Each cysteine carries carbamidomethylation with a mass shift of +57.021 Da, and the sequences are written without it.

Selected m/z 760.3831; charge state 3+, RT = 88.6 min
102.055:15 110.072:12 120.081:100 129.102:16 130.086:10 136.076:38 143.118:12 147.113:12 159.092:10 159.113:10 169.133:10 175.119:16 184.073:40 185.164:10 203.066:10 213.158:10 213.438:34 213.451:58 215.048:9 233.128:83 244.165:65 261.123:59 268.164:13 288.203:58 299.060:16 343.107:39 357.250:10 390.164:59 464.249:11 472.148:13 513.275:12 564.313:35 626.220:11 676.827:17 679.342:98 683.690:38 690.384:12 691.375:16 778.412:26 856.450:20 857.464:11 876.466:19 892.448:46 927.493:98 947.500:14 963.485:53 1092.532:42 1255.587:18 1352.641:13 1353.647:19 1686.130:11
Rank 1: VPGLGTPSFAPYEANVDFEIR (confidence 99%)
Molecular formula: C105H155N25O32
Calculated mass: 2278.1270 Da
Intensity explained: 64%
Cleavages seen: 11 of 20
Source protein: DNA polymerase delta catalytic subunit (Pold1, P52431)
Location: 231-251
Species: Mus musculus
Precursor neutral mass: 2278.127 Da
Order not fixed by the main ion series: V1-F9, F18-E19
Assigned peaks:
102.055 15 imm(E)
110.072 12 ?
120.081 100 imm(F)
129.102 16 ?
130.086 10 ?
136.076 38 imm(Y)
143.118 12 ?
147.113 12 ?
159.092 10 ?
159.113 10 ?
169.133 10 a2+
175.119 16 y1+
184.073 40 ?
185.164 10 ?
203.066 10 ?
213.158 10 ?
213.438 34 ?
213.451 58 ?
215.048 9 ?
233.128 83 int. PY-CO
244.165 65 ?
261.123 59 int. PY
268.164 13 int. PGL
288.203 58 y2+
299.060 16 ?
343.107 39 ?
357.250 10 ?
390.164 59 int. PYE
464.249 11 ?
472.148 13 ?
513.275 12 ?
564.313 35 y4+
626.220 11 ?
676.827 17 y11++
679.342 98 y5+
683.690 38 ?
690.384 12 ?
691.375 16 b8-H2O+
778.412 26 y6+
856.450 20 b9+
857.464 11 ?
876.466 19 ?
892.448 46 y7+
927.493 98 b10+
947.500 14 ?
963.485 53 y8+
1092.532 42 y9+
1255.587 18 y10+
1352.641 13 y11+
1353.647 19 y11+ iso1
1686.130 11 ?

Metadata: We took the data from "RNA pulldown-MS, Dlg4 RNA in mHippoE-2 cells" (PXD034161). This sample is of Mus musculus origin. Recorded for this sample: strain: mHippoE-2; material: hippocampal cell line lysate; extract: RNA pulldown, streptavidin-agarose, biotin elution. Proteins were subjected to digestion with trypsin. Analysis was carried out on Q Exactive HF.